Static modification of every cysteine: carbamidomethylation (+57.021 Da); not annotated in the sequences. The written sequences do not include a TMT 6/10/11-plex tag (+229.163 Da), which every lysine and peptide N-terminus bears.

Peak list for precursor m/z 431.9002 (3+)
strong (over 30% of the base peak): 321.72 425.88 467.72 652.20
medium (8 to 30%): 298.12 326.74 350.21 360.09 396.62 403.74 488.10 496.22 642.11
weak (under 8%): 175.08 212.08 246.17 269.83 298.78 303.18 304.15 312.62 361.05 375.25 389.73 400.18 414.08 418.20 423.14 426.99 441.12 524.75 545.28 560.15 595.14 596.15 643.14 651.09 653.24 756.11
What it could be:
1. GPGPGGPGGAGGAR 99%
Modified residues: only the fixed ones; Elemental formula: C51[13C]4H89N18[15N]O17; Monoisotopic mass: 1292.6788 Da; Share of listed intensity explained: 92%; Cleavages seen: 9 of 13; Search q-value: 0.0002; Organism: Mus musculus; Residues whose order the peaks leave open: G1-G3, P4-G5, G9-A10
Marked peaks:
298.12  b5++
303.18  y3
321.72  y8++
326.74  b6++
350.21  y9++
360.09  y4
361.05  y4 isotope
375.25  b7++
403.74  b8++
425.88  prec-H2O+++
441.12  b3
467.72  b10++
488.10  y6
496.22  b11++
524.75  b12++
545.28  y7
560.15  b13++
595.14  b5
596.15  b5 isotope
642.11  y8
643.14  y8 isotope
652.20  b6
653.24  b6 isotope

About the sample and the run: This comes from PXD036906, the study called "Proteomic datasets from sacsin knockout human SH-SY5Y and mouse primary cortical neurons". The sample comes from Mus musculus. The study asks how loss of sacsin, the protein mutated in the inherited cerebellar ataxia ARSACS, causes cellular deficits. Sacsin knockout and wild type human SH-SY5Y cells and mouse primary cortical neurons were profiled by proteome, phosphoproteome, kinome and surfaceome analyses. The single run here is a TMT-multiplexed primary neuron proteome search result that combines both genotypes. The digestion used trypsin. Spectra were acquired by CID fragmentation. Fragment tolerance: 0.5 m/z.